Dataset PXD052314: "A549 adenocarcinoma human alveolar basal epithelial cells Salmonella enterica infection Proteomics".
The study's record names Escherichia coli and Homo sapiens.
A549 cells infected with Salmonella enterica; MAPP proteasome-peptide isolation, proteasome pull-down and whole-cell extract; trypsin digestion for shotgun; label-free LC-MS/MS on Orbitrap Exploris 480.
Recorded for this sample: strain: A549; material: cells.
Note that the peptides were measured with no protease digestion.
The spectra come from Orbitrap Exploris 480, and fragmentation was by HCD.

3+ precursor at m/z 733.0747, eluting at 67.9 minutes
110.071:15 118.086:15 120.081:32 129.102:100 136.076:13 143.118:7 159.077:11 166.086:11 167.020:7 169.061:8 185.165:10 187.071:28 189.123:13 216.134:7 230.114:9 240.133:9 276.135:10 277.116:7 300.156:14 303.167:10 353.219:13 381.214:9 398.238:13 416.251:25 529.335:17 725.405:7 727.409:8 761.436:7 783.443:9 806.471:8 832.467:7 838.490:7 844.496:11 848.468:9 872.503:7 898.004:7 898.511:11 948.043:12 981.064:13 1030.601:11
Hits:
#1 SSKLISQQKAFFAKMVVDAV, 99%
Mods: none | Elemental formula: C100H165N25O28S | Monoisotopic mass: 2196.1977 Da | Explained intensity: 31% | Protein: T-complex protein 1 subunit eta (CCT7, Q99832) | Protein positions: 164-183 | Species: Homo sapiens | Measured neutral mass: 2196.202 Da | Order not shown by the fragments: S1-K3, S6-F12, K14-M15, V17-D18
Fragment ions:
118.09 y1
120.08 imm(F)
189.12 y2
303.17 b3
381.21 y7++
398.24 b4-H2O
416.25 b4
529.34 b5
832.47 y8
848.47 b15++
898.00 b16++
898.51 b16++ 13C